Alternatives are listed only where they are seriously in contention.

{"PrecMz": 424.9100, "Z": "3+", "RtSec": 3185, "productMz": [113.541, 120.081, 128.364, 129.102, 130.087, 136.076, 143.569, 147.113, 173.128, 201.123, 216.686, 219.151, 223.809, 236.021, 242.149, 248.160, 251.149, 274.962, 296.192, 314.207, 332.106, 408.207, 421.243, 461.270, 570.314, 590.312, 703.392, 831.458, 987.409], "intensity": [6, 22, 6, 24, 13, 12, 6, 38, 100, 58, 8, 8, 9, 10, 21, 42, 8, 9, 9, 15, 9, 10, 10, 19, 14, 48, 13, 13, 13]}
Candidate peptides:
#1 SLLQQLENVTK 99%
Molecular formula: C55H97N15O19
Backbone bonds with an ion: 8 of 10
From protein: E3 ubiquitin-protein ligase TRIM33 (TRIM33, Q9UPN9)
Protein positions: 379-389
Observed mass: 1271.708 Da
Order not fixed by the main ion series: S1-L2, N8-V9
Annotated peaks: 173.128 = a2 | 201.123 = b2 | 590.312 = y5 | 248.160 = y2 | 147.113 = y1 | 129.102 = y1-H2O | 242.149 = int(LQ) | 461.270 = y4 | 314.207 = b3 | 831.458 = y7 | 130.087 = y1-NH3 | 703.392 = y6 | 296.192 = b3-H2O

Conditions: Organism of origin: Homo sapiens. The protein sample was treated with trypsin for digestion. Acquired with HCD fragmentation.